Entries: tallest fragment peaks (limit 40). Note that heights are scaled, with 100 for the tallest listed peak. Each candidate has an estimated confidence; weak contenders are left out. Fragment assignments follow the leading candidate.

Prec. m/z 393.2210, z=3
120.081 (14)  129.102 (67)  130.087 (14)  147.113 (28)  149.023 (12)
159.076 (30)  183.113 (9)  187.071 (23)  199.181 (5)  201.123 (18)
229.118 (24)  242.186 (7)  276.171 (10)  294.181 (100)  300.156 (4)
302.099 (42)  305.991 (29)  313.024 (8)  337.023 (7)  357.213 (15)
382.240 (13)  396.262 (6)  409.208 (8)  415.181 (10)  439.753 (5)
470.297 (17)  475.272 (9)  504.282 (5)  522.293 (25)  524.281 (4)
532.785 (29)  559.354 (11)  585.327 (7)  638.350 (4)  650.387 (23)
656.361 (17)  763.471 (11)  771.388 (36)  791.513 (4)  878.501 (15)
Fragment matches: y1+ = 147.113 | y2+ = 294.181 | y3+ = 409.208 | y4+ = 522.293 | y5+ = 650.387 | y6+ = 763.471 | y6++ = 382.240 | y7+ = 878.501 | y7++ = 439.753 | y8++ = 475.272 | y9++ = 532.785 | b2+ = 229.118 | b3+ = 300.156 | b4+ = 415.181 | b6+ = 656.361 | y1-H2O+ = 129.102 | y1-NH3+ = 130.087 | y2-H2O+ = 276.171 | y4-H2O+ = 504.282 | b6-H2O+ = 638.350 | a2+ = 201.123 | internal DA-CO = 159.076 | internal DA = 187.071 | internal LK = 242.186 | internal DAD = 302.099 | internal DLK = 357.213 | internal DLKL = 470.297 | imm F = 120.081
Best candidate: IDADLKLDFK (0.99)
Modifications: none | Chemical formula: C54H88N12O17 | Theoretical neutral mass: 1176.6390 Da | Bonds covered: 9 of 9 | From protein: GMP reductase 1 (GMPR, P36959) | Residues: 4-13

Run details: The sample was obtained from Homo sapiens. Protease used: trypsin. Precursors were fragmented using HCD.